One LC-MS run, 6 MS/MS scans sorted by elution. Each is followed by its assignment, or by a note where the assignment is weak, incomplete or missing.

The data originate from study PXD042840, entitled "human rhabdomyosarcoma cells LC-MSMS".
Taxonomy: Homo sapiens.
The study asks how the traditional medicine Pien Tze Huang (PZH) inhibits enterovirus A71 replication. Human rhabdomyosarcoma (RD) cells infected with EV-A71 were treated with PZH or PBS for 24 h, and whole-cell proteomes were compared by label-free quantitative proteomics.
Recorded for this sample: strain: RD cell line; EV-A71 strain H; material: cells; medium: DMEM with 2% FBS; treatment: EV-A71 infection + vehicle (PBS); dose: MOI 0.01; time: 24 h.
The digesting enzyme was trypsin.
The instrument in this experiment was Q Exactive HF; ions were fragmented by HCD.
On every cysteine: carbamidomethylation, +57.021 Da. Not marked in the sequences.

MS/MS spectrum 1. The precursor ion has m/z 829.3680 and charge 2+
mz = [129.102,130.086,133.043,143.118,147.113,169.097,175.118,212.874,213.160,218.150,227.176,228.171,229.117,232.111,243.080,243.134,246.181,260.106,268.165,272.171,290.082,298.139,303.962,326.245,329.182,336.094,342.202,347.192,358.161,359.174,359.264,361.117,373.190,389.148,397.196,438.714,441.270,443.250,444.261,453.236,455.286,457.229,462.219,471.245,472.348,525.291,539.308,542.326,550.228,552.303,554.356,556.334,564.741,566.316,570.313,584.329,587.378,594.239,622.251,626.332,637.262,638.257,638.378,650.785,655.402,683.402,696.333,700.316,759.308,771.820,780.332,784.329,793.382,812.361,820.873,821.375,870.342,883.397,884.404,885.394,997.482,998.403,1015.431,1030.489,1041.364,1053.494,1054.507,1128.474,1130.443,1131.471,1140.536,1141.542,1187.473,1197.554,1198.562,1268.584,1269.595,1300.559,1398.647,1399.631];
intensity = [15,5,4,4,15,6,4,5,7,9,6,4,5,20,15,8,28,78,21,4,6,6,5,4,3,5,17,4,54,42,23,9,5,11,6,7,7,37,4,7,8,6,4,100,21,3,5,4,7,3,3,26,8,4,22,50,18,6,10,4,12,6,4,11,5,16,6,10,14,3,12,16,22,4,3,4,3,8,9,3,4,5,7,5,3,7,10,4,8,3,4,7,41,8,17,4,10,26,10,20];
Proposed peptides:
- VCEAGSGLVFSCQ(+0.98)DK (possible)
Interpreted peaks:
* 147.11 = y1 +K
* 638.26 = y5
* 884.40 = y7 +VF
* 997.48 = y8 +L
* 1054.51 = y9 +G
* 1141.54 = y10 +S
* 1198.56 = y11 +G
* 1269.60 = y12 +A
* 1398.65 = y13 +E
* 260.11 = b2 +VC
* 389.15 = b3 +E
* 130.09 = y1-NH3
* 232.11 = a2
* 820.87 = parent-NH3^2
* 821.38 = parent-NH3^2 13C

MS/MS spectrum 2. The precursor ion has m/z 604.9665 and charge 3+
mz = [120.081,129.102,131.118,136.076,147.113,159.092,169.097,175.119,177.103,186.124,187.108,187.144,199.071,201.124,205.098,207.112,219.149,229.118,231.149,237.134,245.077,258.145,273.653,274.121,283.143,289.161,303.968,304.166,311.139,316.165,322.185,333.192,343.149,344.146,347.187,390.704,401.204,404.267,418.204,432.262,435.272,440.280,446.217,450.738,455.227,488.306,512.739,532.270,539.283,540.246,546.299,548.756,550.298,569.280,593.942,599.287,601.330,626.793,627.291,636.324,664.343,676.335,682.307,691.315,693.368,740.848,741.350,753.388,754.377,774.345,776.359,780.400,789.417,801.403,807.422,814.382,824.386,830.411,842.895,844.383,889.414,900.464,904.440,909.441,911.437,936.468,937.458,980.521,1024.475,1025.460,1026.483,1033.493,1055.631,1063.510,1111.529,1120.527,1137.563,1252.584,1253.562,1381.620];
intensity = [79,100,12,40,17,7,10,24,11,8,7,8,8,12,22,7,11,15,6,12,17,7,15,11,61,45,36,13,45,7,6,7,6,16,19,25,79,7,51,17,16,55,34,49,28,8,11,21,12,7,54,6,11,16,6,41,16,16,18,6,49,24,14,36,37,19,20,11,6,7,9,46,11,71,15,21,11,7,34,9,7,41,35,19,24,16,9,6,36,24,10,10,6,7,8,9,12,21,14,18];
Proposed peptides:
- ELRRQN(-17.03)EDIEPTSSR (unlikely)
- ELRRQ(-17.03)NEDIEPTSSR (unlikely)
The peaks do not settle the modification site.
Interpreted peaks for the first candidate:
* 175.12 = y1 +R
* 676.34 = y6
* 789.42 = y7 +I
* 904.44 = y8 +D
* 1033.49 = y9 +E
* 780.40 = b6
* 390.70 = b6^2
* 909.44 = b7 +E
* 455.23 = b7^2
* 1024.48 = b8 +D
* 512.74 = b8^2
* 1137.56 = b9 +I
* 569.28 = b9^2
* 776.36 = b13^2
* 333.19 = b5-H2O^2
* 446.22 = b7-H2O^2
* 1120.53 = b9-NH3
* 599.29 = parent-NH3^3

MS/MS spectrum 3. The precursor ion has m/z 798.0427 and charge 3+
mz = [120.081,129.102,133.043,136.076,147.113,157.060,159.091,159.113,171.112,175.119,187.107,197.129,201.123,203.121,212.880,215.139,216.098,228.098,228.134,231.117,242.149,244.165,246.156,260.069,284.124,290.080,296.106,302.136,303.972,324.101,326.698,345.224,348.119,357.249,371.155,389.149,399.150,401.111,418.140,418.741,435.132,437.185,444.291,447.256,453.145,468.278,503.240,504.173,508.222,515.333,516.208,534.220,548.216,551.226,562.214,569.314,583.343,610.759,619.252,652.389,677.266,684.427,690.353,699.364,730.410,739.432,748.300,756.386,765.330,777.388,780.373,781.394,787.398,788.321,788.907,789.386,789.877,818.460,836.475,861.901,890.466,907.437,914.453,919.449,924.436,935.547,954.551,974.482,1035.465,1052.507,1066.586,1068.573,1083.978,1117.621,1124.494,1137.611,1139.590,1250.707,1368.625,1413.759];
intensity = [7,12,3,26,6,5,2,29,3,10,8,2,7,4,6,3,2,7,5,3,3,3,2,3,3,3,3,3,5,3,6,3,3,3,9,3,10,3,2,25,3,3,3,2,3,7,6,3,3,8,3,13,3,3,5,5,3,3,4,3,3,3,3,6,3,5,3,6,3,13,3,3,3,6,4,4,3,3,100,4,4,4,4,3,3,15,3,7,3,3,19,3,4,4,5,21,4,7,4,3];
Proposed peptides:
- SVDD(-18.01)YQECYLAMVPSHAVVAR (possible)
- SVD(-18.01)DYQECYLAMVPSHAVVAR (unlikely)
- SVDDYQE(-18.01)CYLAMVPSHAVVAR (unlikely)
The peaks do not settle the modification site.
Interpreted peaks for the first candidate:
* 175.12 = y1 +R
* 246.16 = y2 +A
* 345.22 = y3 +V
* 444.29 = y4 +V
* 515.33 = y5 +A
* 652.39 = y6 +H
* 326.70 = y6^2
* 739.43 = y7 +S
* 836.48 = y8 +P
* 418.74 = y8^2
* 935.55 = y9 +V
* 468.28 = y9^2
* 1066.59 = y10 +M
* 1137.61 = y11 +A
* 569.31 = y11^2
* 1250.71 = y12 +L
* 1413.76 = y13 +Y
* 787.40 = y14^2 +C
* 187.11 = b2 +SV
* 302.14 = b3 +D
* 399.15 = b4 +D(-18.01)
* 562.21 = b5 +Y
* 818.46 = y8-H2O
* 907.44 = y16-NH3^2
* 284.12 = b3-H2O
* 159.11 = a2
* 371.16 = a4
* 534.22 = a5
* 171.11 = int(AV)
* 197.13 = int(VP)
* 203.12 = int(MV-CO)
* 231.12 = int(MV)
* 290.08 = int(EC)
* 296.11 = int(CY-CO)
* 324.10 = int(CY)
* 418.14 = int(QEC)
* 435.13 = int(ECY-H2O)
* 437.19 = int(CYL)
* 453.15 = int(ECY)
* 504.17 = int(DD(-18.01)YQ)
* 508.22 = int(CYLA)
* 133.04 = imm. C(cam)
* 136.08 = imm. Y

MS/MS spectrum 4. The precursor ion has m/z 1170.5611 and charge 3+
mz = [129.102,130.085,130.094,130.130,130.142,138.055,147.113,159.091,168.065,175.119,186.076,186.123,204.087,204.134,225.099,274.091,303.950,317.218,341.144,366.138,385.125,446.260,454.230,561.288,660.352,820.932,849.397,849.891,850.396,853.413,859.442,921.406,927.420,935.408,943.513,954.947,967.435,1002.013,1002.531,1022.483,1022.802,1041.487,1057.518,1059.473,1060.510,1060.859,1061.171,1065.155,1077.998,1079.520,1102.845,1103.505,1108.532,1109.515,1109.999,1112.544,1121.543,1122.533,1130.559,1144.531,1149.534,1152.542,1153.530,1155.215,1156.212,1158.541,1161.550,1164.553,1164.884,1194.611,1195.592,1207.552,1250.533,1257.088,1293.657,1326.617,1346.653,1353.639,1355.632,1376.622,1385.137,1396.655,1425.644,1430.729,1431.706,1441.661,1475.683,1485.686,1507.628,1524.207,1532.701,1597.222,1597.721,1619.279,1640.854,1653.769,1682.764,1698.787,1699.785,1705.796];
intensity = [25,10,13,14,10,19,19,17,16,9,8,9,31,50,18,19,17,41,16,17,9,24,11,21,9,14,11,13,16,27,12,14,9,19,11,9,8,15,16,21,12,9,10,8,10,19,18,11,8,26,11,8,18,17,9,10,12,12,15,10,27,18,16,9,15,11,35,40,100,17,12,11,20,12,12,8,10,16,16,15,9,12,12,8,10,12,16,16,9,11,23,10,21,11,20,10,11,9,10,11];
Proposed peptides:
- WSGPLSLQEVDEQPQHPLHVTYAGAAVDELGK with a calcium ion in place of two protons (+37.947 Da) (unlocalised) (possible)
Interpreted peaks:
* 147.11 = y1 +K
* 204.13 = y2 +G
* 317.22 = y3 +L
* 446.26 = y4 +E
* 561.29 = y5 +D
* 660.35 = y6 +V
* 859.44 = y9 +GAA
* 1194.61 = y12 +TYA
* 1293.66 = y13 +V
* 1430.73 = y14 +H
* 1640.85 = y16 +PL
* 820.93 = y16^2
* 1002.01 = y19^2 +PQH
* 1130.56 = y21^2 +EQ
* 1385.14 = y25^2
* 1441.66 = y26^2 +L
* 1060.51 = y29^3 +PLS
* 1079.52 = y30^3 +G
* 1108.53 = y31^3 +S
* 1250.53 = b11
* 1507.63 = b13 +EQ
* 935.41 = b16^2 +PQH
* 1158.54 = b20^2
* 1425.64 = b26^2
* 1532.70 = b28^2 +VD
* 1597.22 = b29^2 +E
* 1653.77 = b30^2 +L
* 129.10 = y1-H2O
* 130.09 = y1-NH3
* 186.12 = y2-H2O
* 1057.52 = y20-NH3^2
* 1376.62 = y25-NH3^2
* 1149.53 = b20-H2O^2
* 1524.21 = b28-NH3^2
* 1164.55 = parent-H2O^3
* 1164.88 = parent-NH3^3
* 159.09 = imm. W
* 1597.72 = b29^2 13C

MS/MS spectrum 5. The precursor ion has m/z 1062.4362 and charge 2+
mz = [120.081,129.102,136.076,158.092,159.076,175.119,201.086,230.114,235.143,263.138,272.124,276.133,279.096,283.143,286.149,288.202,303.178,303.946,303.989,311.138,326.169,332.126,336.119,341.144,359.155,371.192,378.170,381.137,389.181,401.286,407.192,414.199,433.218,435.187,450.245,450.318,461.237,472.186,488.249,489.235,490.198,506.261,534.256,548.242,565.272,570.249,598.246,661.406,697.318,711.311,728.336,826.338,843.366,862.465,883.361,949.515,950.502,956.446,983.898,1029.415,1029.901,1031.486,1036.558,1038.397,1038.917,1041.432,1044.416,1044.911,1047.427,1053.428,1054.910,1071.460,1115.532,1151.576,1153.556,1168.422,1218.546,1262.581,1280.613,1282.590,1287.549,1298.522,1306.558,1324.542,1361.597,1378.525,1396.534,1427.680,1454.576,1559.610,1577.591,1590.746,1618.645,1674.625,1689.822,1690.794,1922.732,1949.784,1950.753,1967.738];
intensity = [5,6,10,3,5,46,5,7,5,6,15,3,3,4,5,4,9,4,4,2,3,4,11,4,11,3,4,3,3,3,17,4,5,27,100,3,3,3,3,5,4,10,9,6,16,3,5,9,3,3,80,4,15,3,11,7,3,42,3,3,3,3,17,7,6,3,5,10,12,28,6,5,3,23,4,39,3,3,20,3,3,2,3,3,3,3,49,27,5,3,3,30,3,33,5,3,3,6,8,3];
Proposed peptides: unknown

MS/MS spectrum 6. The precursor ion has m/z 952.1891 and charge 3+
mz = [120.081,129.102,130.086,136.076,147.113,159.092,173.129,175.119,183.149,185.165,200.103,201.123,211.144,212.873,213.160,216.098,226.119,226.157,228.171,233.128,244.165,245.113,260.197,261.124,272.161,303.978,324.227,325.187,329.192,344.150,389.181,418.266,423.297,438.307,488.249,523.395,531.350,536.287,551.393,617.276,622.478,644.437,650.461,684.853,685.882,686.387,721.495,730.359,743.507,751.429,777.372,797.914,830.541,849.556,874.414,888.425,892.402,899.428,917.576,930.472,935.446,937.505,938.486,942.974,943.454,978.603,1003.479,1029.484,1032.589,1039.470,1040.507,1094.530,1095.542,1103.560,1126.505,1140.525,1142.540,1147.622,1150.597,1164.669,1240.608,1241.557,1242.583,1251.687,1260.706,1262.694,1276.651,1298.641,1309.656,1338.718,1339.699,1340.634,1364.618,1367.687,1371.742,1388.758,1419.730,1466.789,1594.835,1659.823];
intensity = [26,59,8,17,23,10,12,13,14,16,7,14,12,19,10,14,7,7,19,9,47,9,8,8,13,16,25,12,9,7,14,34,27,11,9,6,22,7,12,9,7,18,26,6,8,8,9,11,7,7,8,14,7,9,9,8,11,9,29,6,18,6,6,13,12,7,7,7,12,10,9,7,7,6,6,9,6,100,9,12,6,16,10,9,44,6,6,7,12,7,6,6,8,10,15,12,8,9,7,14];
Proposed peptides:
- KVPILVAQEGESSQQLN(+0.98)DSSVIISALK (confident)
Interpreted peaks:
* 147.11 = y1 +K
* 260.20 = y2 +L
* 418.27 = y4 +SA
* 531.35 = y5 +I
* 644.44 = y6 +I
* 743.51 = y7 +V
* 830.54 = y8 +S
* 917.58 = y9 +S
* 1032.59 = y10 +D
* 1147.62 = y11 +N(+0.98)
* 1260.71 = y12 +L
* 1388.76 = y13 +Q
* 228.17 = b2 +KV
* 438.31 = b4 +PI
* 551.39 = b5 +L
* 650.46 = b6 +V
* 721.50 = b7 +A
* 849.56 = b8 +Q
* 978.60 = b9 +E
* 1164.67 = b11 +GE
* 1251.69 = b12 +S
* 1338.72 = b13 +S
* 1466.79 = b14 +Q
* 1594.84 = b15 +Q
* 797.91 = b15^2
* 129.10 = y1-H2O
* 130.09 = y1-NH3
* 201.12 = y4-NH3^2
* 1371.74 = y13-NH3
* 685.88 = y13-H2O^2
* 930.47 = y18-NH3^2
* 1094.53 = y21-NH3^2
* 211.14 = b2-NH3
* 523.40 = a5
* 185.17 = int(LV-CO)
* 200.10 = int(AQ)
* 213.16 = int(LV)
* 216.10 = int(SQ)
* 272.16 = int(ISA)
* 324.23 = int(PIL)
* 423.30 = int(VPIL)
* 686.39 = y13-H2O^2 13C